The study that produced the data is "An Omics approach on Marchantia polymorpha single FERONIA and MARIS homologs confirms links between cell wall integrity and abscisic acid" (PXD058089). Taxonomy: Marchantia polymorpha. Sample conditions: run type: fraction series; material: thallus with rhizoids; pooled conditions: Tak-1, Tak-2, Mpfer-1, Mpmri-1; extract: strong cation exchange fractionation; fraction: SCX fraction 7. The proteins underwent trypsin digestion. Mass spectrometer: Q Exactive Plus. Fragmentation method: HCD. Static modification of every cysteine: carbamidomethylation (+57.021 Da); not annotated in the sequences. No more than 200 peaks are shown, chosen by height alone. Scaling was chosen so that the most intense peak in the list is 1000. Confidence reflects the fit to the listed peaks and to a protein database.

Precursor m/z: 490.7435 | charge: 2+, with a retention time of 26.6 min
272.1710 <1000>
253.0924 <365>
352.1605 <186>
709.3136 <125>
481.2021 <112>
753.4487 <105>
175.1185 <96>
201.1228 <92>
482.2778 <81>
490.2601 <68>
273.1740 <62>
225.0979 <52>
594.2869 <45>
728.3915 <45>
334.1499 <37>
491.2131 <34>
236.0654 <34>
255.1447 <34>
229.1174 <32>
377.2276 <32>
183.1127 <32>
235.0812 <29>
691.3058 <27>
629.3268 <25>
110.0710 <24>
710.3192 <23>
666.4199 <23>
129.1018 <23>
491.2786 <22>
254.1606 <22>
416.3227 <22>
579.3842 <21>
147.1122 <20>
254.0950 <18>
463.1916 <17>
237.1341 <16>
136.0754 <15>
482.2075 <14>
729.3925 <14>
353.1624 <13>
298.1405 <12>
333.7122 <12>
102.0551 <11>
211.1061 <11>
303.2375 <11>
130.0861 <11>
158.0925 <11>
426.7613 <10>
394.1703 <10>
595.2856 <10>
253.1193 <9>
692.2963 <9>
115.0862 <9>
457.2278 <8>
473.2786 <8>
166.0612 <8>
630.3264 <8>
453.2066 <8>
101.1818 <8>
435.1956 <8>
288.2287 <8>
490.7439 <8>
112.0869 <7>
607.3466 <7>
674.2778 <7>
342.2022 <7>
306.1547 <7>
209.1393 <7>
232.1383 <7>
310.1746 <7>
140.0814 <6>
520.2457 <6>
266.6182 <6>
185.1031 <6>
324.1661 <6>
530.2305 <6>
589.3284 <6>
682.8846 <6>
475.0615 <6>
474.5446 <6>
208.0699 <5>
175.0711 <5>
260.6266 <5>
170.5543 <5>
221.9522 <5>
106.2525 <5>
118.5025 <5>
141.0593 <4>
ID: DHVEIDPR
Reliability: confident
PTMs: none; Calculated monoisotopic mass: 979.4723 Da; Intensity explained: 77%; From protein: GDP-mannose 4,6-dehydratase (AXG93_673s1280, A0A176WK22); Position in protein: 373-380; Measured neutral mass: 979.472 Da; Residues whose order the peaks leave open: D1-H2
Peak assignments:
175.1185 → y1
272.1710 → y2
629.3268 → y5
728.3915 → y6
253.0924 → b2
352.1605 → b3
481.2021 → b4
594.2869 → b5
709.3136 → b6
158.0925 → y1-NH3
254.1606 → y2-H2O
255.1447 → y2-NH3
235.0812 → b2-H2O
334.1499 → b3-H2O
463.1916 → b4-H2O
691.3058 → b6-H2O
225.0979 → a2
324.1661 → a3
453.2066 → a4
490.7439 → prec(2+)
201.1228 → VE-CO internal
209.1393 → HV-CO internal
211.1061 → VE-H2O internal
229.1174 → VE internal
237.1341 → HV internal
342.2022 → VEI internal
457.2278 → VEID internal
102.0551 → Imm-E
110.0710 → Imm-H
112.0869 → Imm-R-NH3
254.0950 → b2 M+1
273.1740 → y2 M+1
353.1624 → b3 M+1
482.2075 → b4 M+1
595.2856 → b5 M+1
630.3264 → y5 M+1
710.3192 → b6 M+1
729.3925 → y6 M+1